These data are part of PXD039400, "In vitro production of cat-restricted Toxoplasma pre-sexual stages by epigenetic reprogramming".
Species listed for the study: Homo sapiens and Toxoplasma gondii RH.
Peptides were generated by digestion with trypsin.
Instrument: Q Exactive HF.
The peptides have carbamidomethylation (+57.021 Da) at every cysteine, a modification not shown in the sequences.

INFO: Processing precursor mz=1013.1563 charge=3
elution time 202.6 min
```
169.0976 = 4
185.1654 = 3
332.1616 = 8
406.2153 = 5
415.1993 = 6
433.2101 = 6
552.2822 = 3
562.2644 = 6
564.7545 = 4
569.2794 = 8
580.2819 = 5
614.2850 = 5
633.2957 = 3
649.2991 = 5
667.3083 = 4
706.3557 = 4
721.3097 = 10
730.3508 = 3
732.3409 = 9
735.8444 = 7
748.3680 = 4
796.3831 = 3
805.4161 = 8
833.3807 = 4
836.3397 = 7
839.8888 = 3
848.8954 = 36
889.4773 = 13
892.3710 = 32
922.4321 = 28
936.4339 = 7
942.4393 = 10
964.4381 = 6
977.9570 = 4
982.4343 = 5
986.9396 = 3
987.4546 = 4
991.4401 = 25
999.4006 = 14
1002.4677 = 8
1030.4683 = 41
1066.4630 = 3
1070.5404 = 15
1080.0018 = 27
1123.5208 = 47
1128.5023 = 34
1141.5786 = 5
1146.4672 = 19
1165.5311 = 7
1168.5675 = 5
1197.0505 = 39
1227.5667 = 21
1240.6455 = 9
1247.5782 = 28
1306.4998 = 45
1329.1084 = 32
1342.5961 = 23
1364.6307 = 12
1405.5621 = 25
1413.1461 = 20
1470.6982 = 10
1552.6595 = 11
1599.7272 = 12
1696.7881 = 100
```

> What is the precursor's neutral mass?
It comes to 3036.447 Da, via (m/z − 1.00728) × 3.

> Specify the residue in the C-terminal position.
K = lysine.

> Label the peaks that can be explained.
* 406.2153 = y3 +CVK
* 569.2794 = y4 +Y
* 732.3409 = y5 +Y
* 892.3710 = y6 +C
* 991.4401 = y7 +V
* 1128.5023 = y8 +H
* 564.7545 = y8^2
* 1227.5667 = y9 +V
* 614.2850 = y9^2
* 1342.5961 = y10 +D
* 1470.6982 = y11 +K
* 735.8444 = y11^2
* 1599.7272 = y12 +E
* 1696.7881 = y13 +P
* 848.8954 = y13^2
* 922.4321 = y14^2 +F
* 1030.4683 = y16^2 +SE
* 1080.0018 = y17^2 +V
* 1123.5208 = y18^2 +S
* 1197.0505 = y19^2 +F
* 1247.5782 = y20^2 +T
* 1329.1084 = y21^2 +Y
* 1364.6307 = y22^2 +A
* 1413.1461 = y23^2 +P
* 942.4393 = y23^3
* 839.8888 = y13-H2O^2
* 977.9570 = y15-H2O^2
* 185.1654 = a2
* 169.0976 = internal PA
* 332.1616 = internal PAY
* 433.2101 = internal PAYT
* 580.2819 = internal PAYTF
* 667.3083 = internal PAYTFS
* 706.3557 = internal PEKDVH

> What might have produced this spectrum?
VLPAYTFSVSEFPEKDVHVCYYCVK [99%]